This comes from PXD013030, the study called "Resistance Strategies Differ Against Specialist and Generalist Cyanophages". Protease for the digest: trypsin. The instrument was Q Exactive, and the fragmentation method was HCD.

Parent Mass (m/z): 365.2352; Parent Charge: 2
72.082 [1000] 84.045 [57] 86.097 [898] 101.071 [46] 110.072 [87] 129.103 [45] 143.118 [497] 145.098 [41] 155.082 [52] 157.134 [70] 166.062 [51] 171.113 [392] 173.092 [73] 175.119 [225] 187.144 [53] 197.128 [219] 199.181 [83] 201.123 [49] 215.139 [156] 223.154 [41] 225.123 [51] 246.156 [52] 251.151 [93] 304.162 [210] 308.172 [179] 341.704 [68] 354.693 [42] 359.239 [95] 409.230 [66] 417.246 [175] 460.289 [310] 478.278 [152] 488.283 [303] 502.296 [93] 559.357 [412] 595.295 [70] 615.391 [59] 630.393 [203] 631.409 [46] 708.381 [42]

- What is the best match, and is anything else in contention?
  VAVTLAR [almost certain, 99%]

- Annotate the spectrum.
  72.082 [Imm-V], 86.097 [Imm-L/I], 143.118 [a2], 171.113 [b2], 175.119 [y1], 187.144 [int. TL-CO], 197.128 [int. TL-H2O], 201.123 [int. VT], 215.139 [int. TL], 246.156 [y2], 359.239 [y3], 460.289 [y4], 559.357 [y5], 630.393 [y6]

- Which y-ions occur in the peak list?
  y1, y2, y3, y4, y5 and y6.

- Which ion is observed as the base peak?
  m/z 72.082 is due to Imm-V, that is, the immonium ion of valine.